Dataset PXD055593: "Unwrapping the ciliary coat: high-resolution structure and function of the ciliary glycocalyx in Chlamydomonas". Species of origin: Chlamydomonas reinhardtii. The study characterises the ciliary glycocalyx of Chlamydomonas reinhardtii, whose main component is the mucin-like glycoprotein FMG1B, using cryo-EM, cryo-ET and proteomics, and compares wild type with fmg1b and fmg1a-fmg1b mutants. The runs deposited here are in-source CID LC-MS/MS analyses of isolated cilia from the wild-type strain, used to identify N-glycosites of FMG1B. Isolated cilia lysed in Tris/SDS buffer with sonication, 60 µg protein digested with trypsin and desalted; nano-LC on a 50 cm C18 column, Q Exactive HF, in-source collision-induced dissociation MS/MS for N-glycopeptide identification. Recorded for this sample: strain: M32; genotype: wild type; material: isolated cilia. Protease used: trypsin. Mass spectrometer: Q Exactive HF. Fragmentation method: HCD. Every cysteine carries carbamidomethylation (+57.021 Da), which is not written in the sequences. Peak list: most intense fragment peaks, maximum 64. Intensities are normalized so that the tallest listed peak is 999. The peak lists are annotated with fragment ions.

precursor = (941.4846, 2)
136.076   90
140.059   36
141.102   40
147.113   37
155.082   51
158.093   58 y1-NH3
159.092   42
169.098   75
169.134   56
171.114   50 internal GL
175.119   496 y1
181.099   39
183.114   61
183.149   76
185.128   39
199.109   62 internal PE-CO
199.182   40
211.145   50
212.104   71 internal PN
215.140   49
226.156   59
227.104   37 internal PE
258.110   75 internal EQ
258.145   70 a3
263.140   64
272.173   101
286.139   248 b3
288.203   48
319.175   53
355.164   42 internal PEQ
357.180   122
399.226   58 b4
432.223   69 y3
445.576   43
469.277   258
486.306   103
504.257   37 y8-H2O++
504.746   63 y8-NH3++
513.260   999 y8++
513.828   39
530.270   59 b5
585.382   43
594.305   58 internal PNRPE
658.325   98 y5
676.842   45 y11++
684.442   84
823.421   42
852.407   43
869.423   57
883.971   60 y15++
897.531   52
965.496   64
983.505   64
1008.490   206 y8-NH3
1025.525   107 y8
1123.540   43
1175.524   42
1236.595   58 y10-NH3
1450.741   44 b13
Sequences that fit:
  DGLLMVIDPNRPEQER (confident, 99%)
Molecular formula: C79H132N24O27S; Mass error: +7.0 ppm; Explained intensity: 59%; Bond coverage: 8 of 15; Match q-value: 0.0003; Measured neutral mass: 1880.955 Da; Specificity: one end was not made by the enzyme; Order taken from the database: G2-L3, V6-D8, P9-R11, P12-E13, Q14-E15